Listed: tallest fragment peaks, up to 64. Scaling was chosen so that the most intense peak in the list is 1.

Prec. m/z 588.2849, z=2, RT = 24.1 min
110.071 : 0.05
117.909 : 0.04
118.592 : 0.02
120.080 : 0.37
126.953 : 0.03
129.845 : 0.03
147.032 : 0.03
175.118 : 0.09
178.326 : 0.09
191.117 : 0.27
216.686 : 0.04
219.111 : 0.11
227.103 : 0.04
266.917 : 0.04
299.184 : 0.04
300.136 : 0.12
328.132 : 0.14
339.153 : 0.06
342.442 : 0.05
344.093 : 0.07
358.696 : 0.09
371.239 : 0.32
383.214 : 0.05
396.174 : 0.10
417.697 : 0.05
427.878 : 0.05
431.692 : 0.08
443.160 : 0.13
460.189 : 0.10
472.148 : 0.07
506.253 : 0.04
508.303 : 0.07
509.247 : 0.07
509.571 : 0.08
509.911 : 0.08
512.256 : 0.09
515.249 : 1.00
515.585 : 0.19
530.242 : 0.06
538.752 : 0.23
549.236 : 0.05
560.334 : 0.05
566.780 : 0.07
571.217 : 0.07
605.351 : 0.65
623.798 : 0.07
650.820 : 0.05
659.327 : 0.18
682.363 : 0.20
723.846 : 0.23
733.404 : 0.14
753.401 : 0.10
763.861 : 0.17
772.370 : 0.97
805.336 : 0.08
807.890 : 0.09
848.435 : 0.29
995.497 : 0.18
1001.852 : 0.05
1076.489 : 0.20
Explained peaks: 175.118 = y1 +R, 371.239 = y3 +PV, 508.303 = y4 +H, 605.351 = y5 +P, 733.404 = y6 +Q, 848.435 = y7 +D, 1076.489 = y8 +C(nem), 538.752 = y8++, 328.132 = b2 +VC(nem), 443.160 = b3 +D, 571.217 = b4 +Q, 805.336 = b6 +PH, 358.696 = y6-NH3++, 530.242 = y8-NH3++, 300.136 = a2, 472.148 = internal-C(nem)DQ, 110.071 = imm. H
Candidate peptides:
  VC(nem)DQPHPVR (prob. 99%)
Mass error: -0.1 ppm
Bond coverage: 7 of 8
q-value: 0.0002
Precursor neutral mass: 1174.555 Da
Residues the ladder does not order: P7-V8

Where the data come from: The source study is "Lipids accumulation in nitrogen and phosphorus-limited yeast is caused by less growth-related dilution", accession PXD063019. The study's record names Yarrowia lipolytica and Rhodotorula toruloides. The sample: strain: IFO0880; material: cells; method: label-free data-dependent acquisition, Orbitrap Fusion Lumos. Protein cleavage by trypsin. The method of fragmentation was HCD.